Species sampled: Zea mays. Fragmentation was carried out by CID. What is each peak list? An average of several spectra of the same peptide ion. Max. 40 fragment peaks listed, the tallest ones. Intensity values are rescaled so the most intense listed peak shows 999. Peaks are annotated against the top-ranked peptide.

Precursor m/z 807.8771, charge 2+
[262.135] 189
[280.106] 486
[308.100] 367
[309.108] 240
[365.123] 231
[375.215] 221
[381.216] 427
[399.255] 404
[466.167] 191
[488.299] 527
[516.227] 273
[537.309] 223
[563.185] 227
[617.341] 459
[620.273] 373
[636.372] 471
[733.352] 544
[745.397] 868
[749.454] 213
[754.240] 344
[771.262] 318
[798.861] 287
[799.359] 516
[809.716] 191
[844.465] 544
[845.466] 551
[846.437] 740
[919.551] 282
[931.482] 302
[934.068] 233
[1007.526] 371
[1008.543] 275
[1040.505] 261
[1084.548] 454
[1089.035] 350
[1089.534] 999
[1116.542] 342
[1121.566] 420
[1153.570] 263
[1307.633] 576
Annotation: 262.135 = y2; 375.215 = y3; 488.299 = y4; 617.341 = y5; 745.397 = y6; 844.465 = y7; 1007.526 = y8; 1121.566 = y9; 1307.633 = y11; 308.100 = b2; 365.123 = b3; 771.262 = b6; 754.240 = b6-NH3; 280.106 = a2; 798.861 = precursor-H2O²⁺; 799.359 = precursor-NH3²⁺; 845.466 = y7+i; 1008.543 = y8+i
Leading candidate: C(cam)FGENYVQELIDK, probability 99%
Chemical formula: C71H107N17O24S; Monoisotopic mass: 1613.7396 Da; Intensity explained: 49%; Bonds covered: 10 of 12; Order not shown by the fragments: C1-F2, D12-K13